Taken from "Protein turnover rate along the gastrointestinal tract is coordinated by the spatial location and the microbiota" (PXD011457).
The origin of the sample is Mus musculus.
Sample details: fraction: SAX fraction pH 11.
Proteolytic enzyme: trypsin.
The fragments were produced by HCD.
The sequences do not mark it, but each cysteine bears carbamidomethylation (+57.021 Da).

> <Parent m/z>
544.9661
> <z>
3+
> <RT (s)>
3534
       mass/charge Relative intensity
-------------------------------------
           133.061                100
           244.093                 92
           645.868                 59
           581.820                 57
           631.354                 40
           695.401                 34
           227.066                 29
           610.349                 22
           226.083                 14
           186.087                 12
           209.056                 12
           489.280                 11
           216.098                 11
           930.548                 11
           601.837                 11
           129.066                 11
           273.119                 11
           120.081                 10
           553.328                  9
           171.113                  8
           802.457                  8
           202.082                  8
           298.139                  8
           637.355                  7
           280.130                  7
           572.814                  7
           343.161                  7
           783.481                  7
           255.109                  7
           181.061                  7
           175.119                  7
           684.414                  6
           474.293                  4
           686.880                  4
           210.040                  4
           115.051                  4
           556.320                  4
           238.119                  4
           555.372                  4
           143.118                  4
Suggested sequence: DQVANSAFVERLRK (good)
Mods: none
Molecular formula: C70H117N23O22
Mass error: +1.3 ppm
Protein's organism: Mus musculus
Measured neutral mass: 1631.876 Da
Order taken from the database: D1-Q2, S6-A7, F8-K14
Assignments:
  474.293 y7^2
  553.328 y9^2
  610.349 y10^2
  645.868 y11^2
  695.401 y12^2
  244.093 b2
  343.161 b3
  555.372 y4-NH3
  684.414 y5-NH3
  783.481 y6-NH3
  930.548 y7-NH3
  601.837 y10-NH3^2
  637.355 y11-NH3^2
  226.083 b2-H2O
  227.066 b2-NH3
  216.098 a2
  143.118 internal VA-CO
  171.113 internal VA
  186.087 internal AN
  202.082 internal NS
  255.109 internal ANS-H2O
  273.119 internal ANS
  120.081 imm. F